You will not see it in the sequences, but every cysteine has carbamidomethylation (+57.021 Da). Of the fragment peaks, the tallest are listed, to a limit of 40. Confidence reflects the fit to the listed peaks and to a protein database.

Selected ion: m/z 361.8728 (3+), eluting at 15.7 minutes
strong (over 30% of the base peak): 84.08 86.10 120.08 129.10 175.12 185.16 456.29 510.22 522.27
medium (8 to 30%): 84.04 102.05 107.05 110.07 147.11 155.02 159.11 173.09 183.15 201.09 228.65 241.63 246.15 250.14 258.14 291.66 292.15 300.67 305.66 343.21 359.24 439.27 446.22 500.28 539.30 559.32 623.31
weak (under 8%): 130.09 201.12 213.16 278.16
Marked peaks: y1 +R (175.12), y2 +A (246.15), y3 +L (359.24), y4 +P (456.29), y4^2 (228.65), y4-NH3 (439.27), b5-H2O^2 (305.66), immonium K-NH3 (84.08), immonium L/I (86.10), immonium H (110.07), immonium F (120.08)
Assignment: KHNFTPLAR
Probability correct: 99%
PTMs: none; Mass error: -1.8 ppm; Cleavages seen: 4 of 8; Source protein: 3-ketoacyl-CoA thiolase, mitochondrial (Acaa2, Q8BWT1); Organism: Mus musculus; Neutral mass: 1082.597 Da; Residues whose order the peaks leave open: K1-T5

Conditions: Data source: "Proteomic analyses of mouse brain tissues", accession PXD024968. The biological material was derived from Mus musculus. Protease used: trypsin. Instrument: Q Exactive HF, HCD.